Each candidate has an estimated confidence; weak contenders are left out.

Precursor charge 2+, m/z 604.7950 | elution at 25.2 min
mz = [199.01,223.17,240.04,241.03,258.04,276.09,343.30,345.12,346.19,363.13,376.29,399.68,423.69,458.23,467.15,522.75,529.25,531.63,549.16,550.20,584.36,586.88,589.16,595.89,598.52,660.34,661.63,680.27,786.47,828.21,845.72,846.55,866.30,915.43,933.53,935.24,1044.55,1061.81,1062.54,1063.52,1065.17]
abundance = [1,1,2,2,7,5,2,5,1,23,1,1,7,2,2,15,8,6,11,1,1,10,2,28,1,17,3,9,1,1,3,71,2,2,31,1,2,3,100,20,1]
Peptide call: (tmt)-LGEMWSEQ
Posterior probability: 99%
Molecular formula: C50[13C]4H82N11[15N]O17S
Calculated monoisotopic mass: 1207.5746 Da
Error: +0.7 ppm
Share of listed intensity explained: 82%
Cleavages seen: 6 of 7
Species: Homo sapiens
Observed mass: 1207.575 Da
Peptide ends: one end was not made by the enzyme
Residues whose order the peaks leave open: G2-E3
Matched peaks:
1062.54  b7
846.55  b5
933.53  b6
595.89  precursor-H2O++
363.13  y3
1063.52  b7 13C
660.34  b4
549.16  y4
680.27  y5
529.25  b3
258.04  y2-H2O
276.09  y2
345.12  y3-H2O
915.43  b6-H2O
866.30  y7
550.20  y4 13C

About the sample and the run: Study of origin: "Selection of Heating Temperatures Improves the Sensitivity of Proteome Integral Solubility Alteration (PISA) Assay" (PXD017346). Sample source (organism): Homo sapiens. Experimental condition: material: cell line lysate. Proteins were digested with trypsin. Acquisition details: instrument Orbitrap Fusion, fragmentation CID. Fragment tolerance: 0.5 m/z.